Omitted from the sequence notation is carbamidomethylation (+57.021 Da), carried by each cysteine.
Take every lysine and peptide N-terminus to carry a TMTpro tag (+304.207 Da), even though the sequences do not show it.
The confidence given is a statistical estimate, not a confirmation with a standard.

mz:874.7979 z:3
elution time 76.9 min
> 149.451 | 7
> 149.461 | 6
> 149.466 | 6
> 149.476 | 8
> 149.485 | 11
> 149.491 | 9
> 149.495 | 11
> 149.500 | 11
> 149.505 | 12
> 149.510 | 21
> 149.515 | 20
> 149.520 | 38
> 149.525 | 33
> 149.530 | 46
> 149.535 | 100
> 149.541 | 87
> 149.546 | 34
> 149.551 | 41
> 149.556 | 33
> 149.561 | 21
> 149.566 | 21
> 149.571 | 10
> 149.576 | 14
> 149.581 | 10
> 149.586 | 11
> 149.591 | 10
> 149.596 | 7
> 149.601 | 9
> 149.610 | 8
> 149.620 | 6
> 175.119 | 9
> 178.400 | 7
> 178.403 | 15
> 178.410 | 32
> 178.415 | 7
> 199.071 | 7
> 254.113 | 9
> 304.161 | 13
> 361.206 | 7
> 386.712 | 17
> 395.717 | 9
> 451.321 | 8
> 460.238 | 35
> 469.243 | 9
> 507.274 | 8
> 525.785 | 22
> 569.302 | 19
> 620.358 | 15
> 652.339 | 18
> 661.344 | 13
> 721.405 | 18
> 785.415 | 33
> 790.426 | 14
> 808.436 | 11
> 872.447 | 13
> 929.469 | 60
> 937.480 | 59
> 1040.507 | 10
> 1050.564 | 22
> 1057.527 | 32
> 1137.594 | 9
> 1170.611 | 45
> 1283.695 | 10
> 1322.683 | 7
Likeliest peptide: SDITSELSTTIIQGSPAALEER 0.99
Elemental formula: C105[13C]7H189N27[15N]2O42 | Monoisotopic mass: 2621.3720 Da | Backbone bonds with an ion: 15 of 21 | Species: Homo sapiens | Order taken from the database: S1-D2, P16-E20
Annotation:
- y1, 175.119
- y2, 304.161
- b2, 507.274
- b3, 620.358
- b4, 721.405
- y7, 785.415
- b5-H2O, 790.426
- b5, 808.436
- y8, 872.447
- y9, 929.469
- b6, 937.480
- y10-NH3, 1040.507
- b7, 1050.564
- y10, 1057.527
- b8, 1137.594
- y11, 1170.611
- y12, 1283.695

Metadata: Taxonomy: Homo sapiens. The protease used was trypsin. MS/MS on Orbitrap Fusion Lumos, fragmentation by HCD.